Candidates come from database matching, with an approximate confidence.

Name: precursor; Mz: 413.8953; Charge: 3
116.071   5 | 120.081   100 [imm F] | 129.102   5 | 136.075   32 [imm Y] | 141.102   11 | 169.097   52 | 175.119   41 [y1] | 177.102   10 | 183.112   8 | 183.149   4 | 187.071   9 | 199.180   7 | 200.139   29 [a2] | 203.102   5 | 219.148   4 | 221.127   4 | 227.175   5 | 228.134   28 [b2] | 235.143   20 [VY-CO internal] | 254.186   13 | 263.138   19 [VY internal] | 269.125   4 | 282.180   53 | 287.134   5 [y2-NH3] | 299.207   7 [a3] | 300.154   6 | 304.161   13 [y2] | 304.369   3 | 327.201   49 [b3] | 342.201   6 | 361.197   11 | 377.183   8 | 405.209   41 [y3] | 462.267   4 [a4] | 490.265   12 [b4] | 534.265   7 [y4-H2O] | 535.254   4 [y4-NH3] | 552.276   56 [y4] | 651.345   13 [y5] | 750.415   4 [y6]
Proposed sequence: NLVYVVFTER
Estimated probability: 99%
Elemental formula: C58H90N14O16
Intensity explained: 67%
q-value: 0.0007
Neutral mass: 1238.664 Da
Order not fixed by the main ion series: N1-L2

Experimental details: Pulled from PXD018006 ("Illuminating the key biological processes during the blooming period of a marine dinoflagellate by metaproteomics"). The origin of the sample is Prorocentrum donghaiense. Experimental condition: material: cells (field phytoplankton); setting: coastal sea, dinoflagellate bloom area; extract: tryptic peptides, high-pH reversed-phase fraction. enzyme=trypsin. MS2 spectra: HCD, acquired on Q Exactive HF.